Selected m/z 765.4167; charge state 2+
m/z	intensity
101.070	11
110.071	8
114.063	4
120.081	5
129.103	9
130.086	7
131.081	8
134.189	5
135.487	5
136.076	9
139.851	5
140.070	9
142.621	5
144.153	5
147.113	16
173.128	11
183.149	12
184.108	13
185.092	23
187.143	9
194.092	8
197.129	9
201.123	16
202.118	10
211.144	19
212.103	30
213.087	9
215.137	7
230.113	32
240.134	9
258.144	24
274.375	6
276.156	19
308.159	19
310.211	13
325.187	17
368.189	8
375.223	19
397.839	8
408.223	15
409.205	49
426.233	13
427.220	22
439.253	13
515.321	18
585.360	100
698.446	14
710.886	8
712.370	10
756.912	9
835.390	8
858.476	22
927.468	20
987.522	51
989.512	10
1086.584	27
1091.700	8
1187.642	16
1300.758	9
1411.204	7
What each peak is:
y5	585.360
y8	987.522
b2	230.113
b2-H2O	212.103
y9	1086.584
y2-H2O	258.144
b4-NH3	427.220
y7	858.476
b8-H2O	927.468
y3	375.223
y2	276.156
internal LP	211.144
b3-H2O	325.187
internal TV	201.123
y10	1187.642
y1	147.113
y6	698.446
internal PLV	310.211
b4-H2O	426.233
internal PLVE	439.253
internal LP-CO	183.149
a1	101.070
internal TV-CO	173.128
a2	202.118
internal TL-CO	187.143
p-NH3++	756.912
internal TL-H2O	197.129
b2-NH3	213.087
y1-H2O	129.103
y1-NH3	130.086
internal TL	215.137
Top candidate: QTLTVEC[Carbamidomethyl]LPLVEK
Reliability: 99%
Molecular formula: C67H116N16O22S
Monoisotopic mass: 1528.8171 Da
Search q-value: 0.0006
Neutral mass: 1528.819 Da
Order taken from the database: Q1-T2, P9-L10

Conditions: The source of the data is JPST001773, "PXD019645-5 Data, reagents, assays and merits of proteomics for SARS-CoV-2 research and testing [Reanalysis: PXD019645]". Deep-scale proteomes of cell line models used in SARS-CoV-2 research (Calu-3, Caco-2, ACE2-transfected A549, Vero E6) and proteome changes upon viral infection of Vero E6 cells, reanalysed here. Peptides were produced with trypsin as the protease. The data come from Orbitrap Fusion Lumos.